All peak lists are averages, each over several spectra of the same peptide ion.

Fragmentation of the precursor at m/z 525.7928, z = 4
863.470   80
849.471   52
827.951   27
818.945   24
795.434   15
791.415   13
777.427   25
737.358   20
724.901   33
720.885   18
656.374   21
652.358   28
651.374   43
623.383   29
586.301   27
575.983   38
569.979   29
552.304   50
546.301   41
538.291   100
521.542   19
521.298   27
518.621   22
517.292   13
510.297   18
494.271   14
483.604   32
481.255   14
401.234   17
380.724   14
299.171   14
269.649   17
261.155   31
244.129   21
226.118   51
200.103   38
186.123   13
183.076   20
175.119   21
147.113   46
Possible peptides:
1. RLMHIHENRPGVLTALN(deam)K: fair, 70%
2. RLMHIHEN(deam)RPGVLTALNK: speculative, 20%
The peaks do not settle the modification site.
Annotated peaks under the best match: 538.291 -> b4 | 863.470 -> b15²⁺ | 552.304 -> b14³⁺ | 147.113 -> y1 | 651.374 -> b5 | 575.983 -> b15³⁺ | 623.383 -> a5 | 827.951 -> b14²⁺ | 777.427 -> b13²⁺ | 818.945 -> b14-H2O²⁺ | 518.621 -> b13³⁺ | 244.129 -> y2-H2O | 510.297 -> a4 | 720.885 -> b12²⁺ | 401.234 -> b3 | 269.649 -> b4²⁺

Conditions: Sampled organism(s): Escherichia coli. Ions fragmented via HCD.